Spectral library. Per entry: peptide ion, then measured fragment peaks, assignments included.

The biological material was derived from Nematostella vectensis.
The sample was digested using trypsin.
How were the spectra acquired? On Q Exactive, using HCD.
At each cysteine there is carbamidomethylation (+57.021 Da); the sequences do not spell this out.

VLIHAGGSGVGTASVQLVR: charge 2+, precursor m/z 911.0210
{1506.712, 55} {1495.789, 221}(y16+) {1358.741, 598}(y15+) {1295.717, 67}
{1294.685, 62} {1287.699, 715}(y14+) {1230.675, 200}(y13+) {1203.595, 55}
{1174.669, 54}(y12+ isotope) {1173.668, 49}(y12+) {1166.588, 75} {1104.547, 74}
{1086.620, 85}(y11+) {1065.534, 410} {962.472, 79} {930.533, 207}(y9+)
{927.826, 49} {901.443, 151} {878.415, 251} {869.915, 63}
{861.485, 51}(y18++) {857.425, 56} {853.457, 66} {810.408, 49}
{804.945, 231}(y17++) {797.354, 74} {796.359, 55} {765.359, 68}
{764.865, 54} {748.402, 999}(y16++) {739.394, 78}(y16-H2O++) {733.346, 92}
{717.891, 90}(b16++) {694.406, 50} {581.314, 61} {570.294, 56}
{534.339, 284}(b5+) {506.344, 67}(a5+) {463.304, 341}(b4+) {435.308, 179}(a4+)
{434.242, 56} {423.223, 66} {378.096, 50} {342.178, 147}
{341.182, 60} {333.189, 198} {274.186, 55}(y2+) {263.070, 77}
{253.191, 132} {252.062, 50} {251.150, 73}(IH internal) {229.117, 61}
{229.094, 65} {223.153, 50}(IH-CO internal) {213.160, 208}(b2+) {209.103, 216}(HA internal)
{201.123, 63} {185.165, 75}(a2+) {175.119, 184}(y1+) {159.092, 92}
{147.113, 176} {136.076, 65} {130.086, 73} {129.102, 153}
Match confidence: high

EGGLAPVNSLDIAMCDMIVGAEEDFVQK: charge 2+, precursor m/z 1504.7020
{3074.320, 139} {2608.234, 180} {2070.926, 189}(y18+) {1955.915, 184}(y17+)
{1843.864, 223} {1842.775, 775}(y16+) {1771.789, 410}(y15+) {1664.862, 132}
{1640.734, 406}(y14+) {1575.230, 139} {1540.913, 230} {1365.678, 181}(y12+)
{1291.612, 136} {1251.478, 122} {1234.626, 143}(y11+) {1121.546, 618}(y10+)
{1023.473, 207} {1022.485, 999}(y9+) {1008.489, 231} {894.423, 165}(y7+)
{636.330, 173}(y5+) {626.313, 204}(PVNSLD internal) {521.306, 155}(y4+) {454.431, 111}
{446.138, 125} {400.212, 111} {398.200, 111} {374.240, 116}(y3+)
{341.218, 215}(IVGA internal) {311.172, 413}(PVN internal) {305.807, 92} {284.089, 122}
{275.171, 118}(y2+) {266.079, 215} {257.161, 122}(y2-H2O+) {242.150, 236}(GLA internal)
{228.133, 106}(VQ internal) {223.037, 96}
Match confidence: high

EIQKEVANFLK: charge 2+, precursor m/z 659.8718
{1076.609, 187}(y9+) {1059.565, 186} {1058.593, 42}(y9-H2O+) {1043.522, 42}
{948.547, 489}(y8+) {940.492, 76} {912.480, 113}(b8+) {895.458, 78}(b8-NH3+)
{894.469, 94}(b8-H2O+) {827.423, 147} {820.456, 584}(y7+) {802.455, 89}(y7-H2O+)
{801.483, 44} {714.337, 138} {691.414, 284}(y6+) {688.399, 108}
{650.866, 941}(p-H2O++) {643.291, 84} {642.855, 42} {642.303, 148}
{628.334, 77}(b5+) {610.323, 137}(b5-H2O+) {595.349, 101}(y10++) {592.347, 284}(y5+)
{545.803, 142} {545.312, 107} {538.807, 198}(y9++) {531.275, 114}
{530.300, 526}(y9-NH3++) {529.804, 342}(y9-H2O++) {521.306, 181}(y4+) {474.779, 105}(y8++)
{407.264, 146}(y3+) {371.190, 128}(b3+) {361.186, 44} {353.182, 203}(b3-H2O+)
{333.155, 45}(ANF internal) {260.196, 301}(y2+) {257.160, 74}(QK internal) {246.156, 133}
{243.133, 171}(b2+) {242.186, 69}(y2-H2O+) {242.150, 125}(IQ internal) {240.134, 259}
{239.150, 217} {225.123, 244}(b2-H2O+) {215.139, 917}(a2+) {213.160, 92}
{201.124, 44} {197.128, 292} {186.087, 72}(AN internal) {185.165, 174}
{175.119, 208} {172.072, 95} {147.113, 769}(y1+) {136.076, 338}
{133.043, 43} {130.086, 371}(y1-NH3+) {129.102, 999}(y1-H2O+) {129.066, 110}
{120.081, 666}(immonium F) {110.072, 163} {102.055, 61}(a1+) {101.071, 778}(immonium Q)
Match confidence: high

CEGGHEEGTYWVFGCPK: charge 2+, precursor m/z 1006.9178
{1769.662, 72}(b15+) {1609.677, 62} {1552.610, 65}(b13+) {1472.647, 200}(y12+)
{1405.543, 138}(b12+) {1388.526, 37} {1387.545, 46}(b12-H2O+) {1343.609, 233}(y11+)
{1306.481, 115}(b11+) {1289.463, 44} {1278.486, 63}(a11+) {1214.568, 225}(y10+)
{1157.541, 60}(y9+) {1120.401, 157}(b10+) {1102.384, 105}(b10-H2O+) {1056.490, 109}(y8+)
{998.404, 338}(p-NH3++) {997.907, 163}(p-H2O++) {990.413, 43} {989.392, 78}
{958.347, 37} {957.328, 76}(b9+) {939.319, 63}(b9-H2O+) {893.432, 180}(y7+)
{862.879, 138}(y15++ isotope) {862.379, 106}(y15++) {856.283, 64}(b8+) {833.871, 40}(y14++)
{805.856, 134}(y13++ isotope) {805.358, 117}(y13++) {799.267, 221}(b7+) {782.242, 54}
{781.256, 42}(b7-H2O+) {771.273, 38}(a7+) {707.354, 229}(y6+) {670.223, 252}(b6+)
{666.260, 72} {653.742, 57}(b11++) {653.195, 75} {652.217, 42}(b6-H2O+)
{642.231, 108}(a6+) {639.748, 44} {608.286, 583}(y5+) {541.184, 307}(b5+)
{524.155, 64} {523.172, 38}(b5-H2O+) {513.187, 213}(a5+) {510.195, 54}
{496.159, 80} {461.217, 408}(y4+) {404.197, 194}(y3+) {386.188, 36}(y3-H2O+)
{381.152, 66}(EGGH internal) {365.128, 45}(FGC internal) {347.102, 36}(b3+) {290.079, 50}(b2+)
{267.109, 65}(HE internal) {262.085, 52}(a2+) {252.109, 64}(GGH internal) {247.143, 36}(VF internal)
{244.166, 999}(y2+) {226.155, 252}(y2-H2O+) {159.092, 146}(immonium W) {147.113, 152}(y1+)
Match confidence: high

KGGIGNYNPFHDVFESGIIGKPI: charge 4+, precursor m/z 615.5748
{1097.598, 142} {1048.521, 86}(b10+) {1029.517, 80} {1026.563, 286}
{967.464, 100} {910.419, 298}(b17++) {901.414, 203}(b17-H2O++) {873.404, 92}(b16-NH3++)
{863.499, 333} {838.398, 197}(b15++) {815.398, 105} {804.402, 132}(b8+)
{787.377, 77}(b8-NH3+) {775.421, 86} {773.874, 302}(b14++) {765.369, 79}(b14-NH3++)
{759.874, 109} {743.351, 64}(PFHDVF internal) {741.857, 83} {732.860, 151}
{703.356, 116} {702.388, 112} {701.441, 93} {700.458, 165}
{700.333, 407} {691.825, 95}(b13-NH3++) {690.358, 78}(b7+) {686.341, 119}
{668.832, 71} {650.807, 462}(b12++) {633.816, 65} {603.302, 70}
{593.294, 75}(b11++) {575.346, 76} {574.333, 185} {527.356, 496}(y5+)
{522.291, 104}(y10-NH3++) {497.215, 66}(PFHD internal) {462.264, 69} {453.180, 91}
{435.170, 94} {414.271, 424}(y4+) {382.142, 172} {366.149, 136}
{364.131, 95} {342.177, 77}(GIGN internal) {321.125, 81} {308.172, 123}
{299.208, 220}(IGK internal) {299.140, 138} {264.181, 117}(y5++) {260.197, 99}
{251.102, 97} {229.155, 999}(y2+) {213.086, 81} {207.112, 80}
{203.085, 257} {201.123, 94} {199.180, 115} {199.071, 65}
{186.124, 403}(b2+) {175.120, 135} {175.090, 343} {171.113, 72}(GI internal)
Match confidence: high

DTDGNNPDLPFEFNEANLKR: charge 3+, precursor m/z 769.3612
{1477.778, 68}(y12+) {1364.696, 931}(y11+) {1347.656, 69} {1294.650, 180}
{1267.647, 149}(y10+) {1164.611, 94} {1163.606, 92} {1120.573, 221}(y9+)
{1109.554, 70} {1092.567, 63} {1045.491, 65}(y18++) {991.532, 341}(y8+)
{988.486, 80} {979.495, 202} {978.503, 110} {977.492, 68}
{963.487, 129} {914.508, 85} {902.453, 113}(y15++) {864.466, 85}
{845.434, 920}(y14++) {844.463, 240}(y7+) {836.927, 111}(y14-NH3++) {796.905, 93}(y13++)
{760.409, 82} {759.920, 67} {739.393, 376}(y12++) {734.429, 63}
{730.420, 139}(y6+) {682.851, 999}(y11++) {674.343, 112}(y11-NH3++) {617.212, 97}(b6+)
{601.378, 187}(y5+) {600.190, 175}(b6-NH3+) {597.301, 78} {590.958, 64}
{582.178, 83} {530.341, 92}(y4+) {503.172, 76}(b5+) {496.274, 70}(y8++)
{485.162, 75}(b5-H2O+) {468.137, 62} {440.208, 78} {440.149, 66}
{389.131, 64}(b4+) {384.115, 85} {374.172, 133}(PFE internal) {332.109, 65}(b3+)
{326.172, 229}(PDL internal) {314.098, 133}(b3-H2O+) {287.099, 80}(DGN internal) {269.083, 82}
{245.129, 110}(PF internal) {217.135, 165}(PF-CO internal) {217.082, 194}(b2+) {213.087, 476}(PD internal)
{212.103, 140}(NP internal) {199.180, 169} {199.071, 227}(b2-H2O+) {189.087, 310}(a2+)
{185.092, 64}(PD-CO internal) {175.119, 232}(y1+) {172.071, 65}(GN internal) {169.134, 67}
Match confidence: high